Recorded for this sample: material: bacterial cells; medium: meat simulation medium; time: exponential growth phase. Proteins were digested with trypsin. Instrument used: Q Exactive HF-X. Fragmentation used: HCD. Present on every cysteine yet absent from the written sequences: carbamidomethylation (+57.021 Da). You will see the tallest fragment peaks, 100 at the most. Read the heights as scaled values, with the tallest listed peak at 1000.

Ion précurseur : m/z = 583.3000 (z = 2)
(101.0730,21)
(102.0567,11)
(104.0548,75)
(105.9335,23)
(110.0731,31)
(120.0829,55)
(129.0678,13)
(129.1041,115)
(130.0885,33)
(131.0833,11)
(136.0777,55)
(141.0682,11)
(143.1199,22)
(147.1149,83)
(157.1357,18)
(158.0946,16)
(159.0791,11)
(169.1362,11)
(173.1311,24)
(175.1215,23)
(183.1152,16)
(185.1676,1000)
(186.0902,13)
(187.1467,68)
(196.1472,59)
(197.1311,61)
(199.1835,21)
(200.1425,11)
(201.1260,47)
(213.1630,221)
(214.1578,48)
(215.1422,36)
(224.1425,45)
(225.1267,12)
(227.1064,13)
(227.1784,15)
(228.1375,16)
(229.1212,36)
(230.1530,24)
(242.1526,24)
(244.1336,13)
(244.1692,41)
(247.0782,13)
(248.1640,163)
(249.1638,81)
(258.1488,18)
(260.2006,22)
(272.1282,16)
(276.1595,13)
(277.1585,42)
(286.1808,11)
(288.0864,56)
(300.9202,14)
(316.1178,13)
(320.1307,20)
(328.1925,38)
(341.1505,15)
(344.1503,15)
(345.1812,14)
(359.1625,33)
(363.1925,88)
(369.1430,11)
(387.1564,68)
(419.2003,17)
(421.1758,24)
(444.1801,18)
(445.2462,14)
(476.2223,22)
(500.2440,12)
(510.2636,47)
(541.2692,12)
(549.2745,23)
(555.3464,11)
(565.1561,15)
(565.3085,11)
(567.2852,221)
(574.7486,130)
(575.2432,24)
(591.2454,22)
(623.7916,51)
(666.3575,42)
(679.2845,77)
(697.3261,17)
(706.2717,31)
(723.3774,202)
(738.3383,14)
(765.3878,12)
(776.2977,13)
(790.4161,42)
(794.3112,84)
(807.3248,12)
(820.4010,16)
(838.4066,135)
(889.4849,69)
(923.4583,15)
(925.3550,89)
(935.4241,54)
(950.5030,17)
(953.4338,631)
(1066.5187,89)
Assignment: VIDDGVGFDTK
Assignment confidence: 0.99
Modified residues: none
Calculated mass: 1164.5663 Da
Mass error: +16.4 ppm
Bond coverage: 10 of 10
Precursor neutral mass: 1164.585 Da
Labelled peaks: y1 (147.1149) | y2 (248.1640) | y3 (363.1925) | y4 (510.2636) | y5 (567.2852) | y6 (666.3575) | y7 (723.3774) | y8 (838.4066) | y9 (953.4338) | y10 (1066.5187) | b2 (213.1630) | b3 (328.1925) | b5 (500.2440) | y1-H2O (129.1041) | y1-NH3 (130.0885) | y2-H2O (230.1530) | y3-H2O (345.1812) | y5-H2O (549.2745) | y8-H2O (820.4010) | y9-H2O (935.4241) | a2 (185.1676) | int(ID-CO) (201.1260) | int(ID) (229.1212) | int(DGV) (272.1282) | int(DDG) (288.0864) | int(GFD) (320.1307) | int(IDD) (344.1503) | int(DDGV) (387.1564) | int(VGFD) (419.2003) | int(GFDT) (421.1758) | imm. F (120.0829)